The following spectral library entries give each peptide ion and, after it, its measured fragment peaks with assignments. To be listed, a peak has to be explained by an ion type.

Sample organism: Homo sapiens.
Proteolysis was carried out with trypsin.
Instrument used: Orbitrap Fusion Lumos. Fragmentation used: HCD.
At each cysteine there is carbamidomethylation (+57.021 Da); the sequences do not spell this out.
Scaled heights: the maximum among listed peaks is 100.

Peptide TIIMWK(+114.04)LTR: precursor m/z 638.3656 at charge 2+
[159.09, 5] imm W
[187.14, 100] a2
[215.14, 59] b2
[217.14, 12] internal IM-CO
[245.13, 7] internal IM
[276.17, 9] y2
[328.22, 28] b3
[389.25, 15] y3
[409.24, 9] y5 2+
[531.30, 13] y7 2+
[631.39, 27] y4
[817.47, 66] y5
[948.51, 100] y6
[1061.59, 93] y7
Posterior probability: 99%